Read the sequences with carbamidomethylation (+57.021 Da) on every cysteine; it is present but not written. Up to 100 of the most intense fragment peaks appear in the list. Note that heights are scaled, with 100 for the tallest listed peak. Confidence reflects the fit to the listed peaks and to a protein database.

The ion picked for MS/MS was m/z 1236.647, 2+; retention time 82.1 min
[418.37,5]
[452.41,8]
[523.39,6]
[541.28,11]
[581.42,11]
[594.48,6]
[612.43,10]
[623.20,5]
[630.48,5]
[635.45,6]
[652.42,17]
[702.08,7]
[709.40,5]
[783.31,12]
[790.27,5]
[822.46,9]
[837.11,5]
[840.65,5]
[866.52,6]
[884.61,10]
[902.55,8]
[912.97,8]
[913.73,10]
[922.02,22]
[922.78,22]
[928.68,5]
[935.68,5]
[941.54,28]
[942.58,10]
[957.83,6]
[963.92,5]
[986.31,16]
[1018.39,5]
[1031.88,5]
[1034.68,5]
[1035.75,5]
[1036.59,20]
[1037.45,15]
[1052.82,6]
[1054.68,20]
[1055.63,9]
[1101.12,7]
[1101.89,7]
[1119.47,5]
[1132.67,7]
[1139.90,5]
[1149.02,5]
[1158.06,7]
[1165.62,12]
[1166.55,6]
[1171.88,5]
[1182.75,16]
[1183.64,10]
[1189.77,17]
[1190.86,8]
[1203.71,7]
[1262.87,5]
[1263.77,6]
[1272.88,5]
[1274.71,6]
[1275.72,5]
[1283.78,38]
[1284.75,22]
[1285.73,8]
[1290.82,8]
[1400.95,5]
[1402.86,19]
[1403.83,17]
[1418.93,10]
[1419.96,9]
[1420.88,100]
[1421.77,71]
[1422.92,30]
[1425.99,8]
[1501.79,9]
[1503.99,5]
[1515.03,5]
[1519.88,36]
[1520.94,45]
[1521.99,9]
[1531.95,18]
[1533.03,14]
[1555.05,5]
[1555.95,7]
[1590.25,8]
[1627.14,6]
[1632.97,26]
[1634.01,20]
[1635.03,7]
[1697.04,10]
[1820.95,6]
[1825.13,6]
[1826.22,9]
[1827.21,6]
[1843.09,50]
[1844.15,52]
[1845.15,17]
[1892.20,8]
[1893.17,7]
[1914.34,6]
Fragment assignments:
418.37  y4
581.42  y5 +Y
652.42  y6 +A
884.61  y8 +TM
941.54  y9 +G
1054.68  y10 +L
1182.75  y11 +Q
1283.78  y12 +T
1420.88  y13 +H
1519.88  y14 +V
1632.97  y15 +L
1843.09  y17 +PI
922.02  y17 2+
957.83  y18 2+ +A
986.31  y19 2+ +G
630.48  b7
840.65  b9 +PI
1052.82  b11 +LV
1189.77  b12 +H
1290.82  b13 +T
1418.93  b14 +Q
1531.95  b15 +L
1820.95  b18 +GTM
1892.20  b19 +A
635.45  y6-NH3
866.52  y8-H2O
1165.62  y11-NH3
1402.86  y13-H2O
1501.79  y14-H2O
1825.13  y17-H2O
541.28  b6-H2O
612.43  b7-H2O
709.40  b8-H2O
822.46  b9-H2O
935.68  b10-H2O
1034.68  b11-H2O
1171.88  b12-H2O
1272.88  b13-H2O
1400.95  b14-H2O
1515.03  b15-NH3
1262.87  a13
1503.99  a15
1036.59  y10-H2O or y20 2+
942.58  y9 M+1
1055.63  y10 M+1
1166.55  y11-NH3 M+1
1183.64  y11 M+1
1190.86  b12 M+1
1284.75  y12 M+1
1403.83  y13-H2O M+1
1419.96  b14 M+1
1421.77  y13 M+1
1533.03  b15 M+1
1634.01  y15 M+1
1844.15  y17 M+1
1893.17  b19 M+1
Likeliest peptide: ASIETGAPILVHTQLGTMAYEAAK, probability 99%
Share of listed intensity explained: 70%
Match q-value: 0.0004
From protein: Phosphotriesterase-related protein (mhp389, Q600R5)
Protein positions: 173-196
Organism: Mesomycoplasma hyopneumoniae
Precursor neutral mass: 2471.279 Da
Order not fixed by the main ion series: A1-T5, P8-I9, T17-M18, E21-K24

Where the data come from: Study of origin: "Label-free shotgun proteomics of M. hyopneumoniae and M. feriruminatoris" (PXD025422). The study covers Mesomycoplasma hyopneumoniae 232 and Mycoplasma feriruminatoris. Sample conditions: strain: 232; material: cells; medium: Hayflick medium without glucose with 0.5% sodium pyruvate; time: 48 h growth. Peptides were produced with trypsin as the protease. MS instrument: LTQ Orbitrap Velos | fragmentation: CID. Low-resolution MS/MS; allow 0.5 m/z on fragment masses.